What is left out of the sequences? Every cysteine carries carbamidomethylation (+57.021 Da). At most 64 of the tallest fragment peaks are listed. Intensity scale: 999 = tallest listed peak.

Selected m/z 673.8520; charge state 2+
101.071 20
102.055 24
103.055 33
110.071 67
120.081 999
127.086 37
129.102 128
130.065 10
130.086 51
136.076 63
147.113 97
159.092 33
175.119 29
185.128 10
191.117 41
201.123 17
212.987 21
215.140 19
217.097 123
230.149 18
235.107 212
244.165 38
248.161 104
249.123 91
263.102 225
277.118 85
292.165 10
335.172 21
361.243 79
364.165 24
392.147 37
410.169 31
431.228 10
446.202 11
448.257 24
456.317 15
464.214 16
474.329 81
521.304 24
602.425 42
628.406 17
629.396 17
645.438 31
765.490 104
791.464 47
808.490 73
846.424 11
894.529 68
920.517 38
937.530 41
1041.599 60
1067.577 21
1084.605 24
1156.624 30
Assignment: FDFEYK(carb)LLTK [strong, 90%]
Formula: C65H95N13O18
Calculated mass: 1345.6918 Da
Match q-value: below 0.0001
Protein's organism: Dreissena polymorpha
Precursor neutral mass: 1345.689 Da
Stretches of unproven order: F1-D2, Y5-K6
What each peak is:
101.071 20 n/a
102.055 24 imm E
103.055 33 n/a
110.071 67 n/a
120.081 999 imm F
127.086 37 n/a
129.102 128 y1-H2O
130.065 10 n/a
130.086 51 y1-NH3
136.076 63 imm Y
147.113 97 y1
159.092 33 n/a
175.119 29 n/a
185.128 10 n/a
191.117 41 n/a
201.123 17 n/a
212.987 21 n/a
215.140 19 int(LT)
217.097 123 n/a
230.149 18 y2-H2O
235.107 212 a2
244.165 38 n/a
248.161 104 y2
249.123 91 int(FE-CO)
263.102 225 b2
277.118 85 int(FE)
292.165 10 n/a
335.172 21 int(YK(carb))
361.243 79 y3
364.165 24 n/a
392.147 37 int(DFE)
410.169 31 b3
431.228 10 n/a
446.202 11 int(EYK(carb)-H2O)
448.257 24 int(YK(carb)L)
456.317 15 y4-H2O
464.214 16 int(EYK(carb))
474.329 81 y4
521.304 24 n/a
602.425 42 n/a
628.406 17 y5-NH3
629.396 17 n/a
645.438 31 n/a
765.490 104 n/a
791.464 47 y6-NH3
808.490 73 y6
846.424 11 n/a
894.529 68 n/a
920.517 38 y7-NH3
937.530 41 y7
1041.599 60 n/a
1067.577 21 y8-NH3
1084.605 24 y8
1156.624 30 n/a

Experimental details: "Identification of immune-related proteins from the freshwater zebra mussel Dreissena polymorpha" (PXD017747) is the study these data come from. The sample was taken from Dreissena polymorpha. Digestion of the proteins employed trypsin. Data acquired on Q Exactive HF.